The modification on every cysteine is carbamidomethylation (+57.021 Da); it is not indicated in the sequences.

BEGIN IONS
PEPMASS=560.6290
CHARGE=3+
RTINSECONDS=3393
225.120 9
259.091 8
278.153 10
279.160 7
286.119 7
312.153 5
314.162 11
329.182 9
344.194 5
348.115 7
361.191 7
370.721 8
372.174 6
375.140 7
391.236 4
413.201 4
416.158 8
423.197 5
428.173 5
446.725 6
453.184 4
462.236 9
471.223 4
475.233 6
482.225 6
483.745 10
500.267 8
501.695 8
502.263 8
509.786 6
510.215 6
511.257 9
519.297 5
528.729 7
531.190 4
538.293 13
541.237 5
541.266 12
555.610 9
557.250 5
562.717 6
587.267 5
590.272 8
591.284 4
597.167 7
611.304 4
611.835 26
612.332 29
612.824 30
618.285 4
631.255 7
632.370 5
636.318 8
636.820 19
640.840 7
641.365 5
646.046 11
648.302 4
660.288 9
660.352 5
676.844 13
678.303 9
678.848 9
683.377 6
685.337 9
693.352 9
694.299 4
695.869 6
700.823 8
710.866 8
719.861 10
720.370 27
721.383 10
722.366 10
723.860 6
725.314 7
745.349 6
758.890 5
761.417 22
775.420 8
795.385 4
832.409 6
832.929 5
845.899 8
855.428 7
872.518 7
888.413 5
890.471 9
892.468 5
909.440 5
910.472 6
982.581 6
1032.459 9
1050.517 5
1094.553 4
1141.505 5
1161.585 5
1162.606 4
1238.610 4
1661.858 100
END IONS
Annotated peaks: 278.15 -> y2; 391.24 -> y3; 519.30 -> y4; 632.37 -> y5; 761.42 -> y6; 890.47 -> y7; 509.79 -> y8²⁺; 538.29 -> y9²⁺; 611.84 -> y10²⁺; 719.86 -> y12²⁺; 329.18 -> b3; 1161.59 -> b10; 502.26 -> y4-NH3; 710.87 -> y12-H2O²⁺; 225.12 -> b2-NH3; 312.15 -> b3-NH3; 636.32 -> b11-H2O²⁺; 636.82 -> b11-NH3²⁺; 693.35 -> b12-NH3²⁺; 372.17 -> internal EEI; 462.24 -> internal EFGK; 612.33 -> y10²⁺ 13C
Possible peptides:
  QISEFGKEEIQIMK | confident, 99%
Mass error: +3.1 ppm
Bond coverage: 11 of 13
Species: Flavobacterium johnsoniae
Precursor neutral mass: 1678.865 Da

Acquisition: Origin (species): Flavobacterium johnsoniae. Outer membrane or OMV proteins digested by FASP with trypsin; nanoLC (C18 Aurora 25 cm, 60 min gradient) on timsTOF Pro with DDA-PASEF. The sample: medium: CYE medium. For digestion, trypsin was used. Instrument: timsTOF Pro.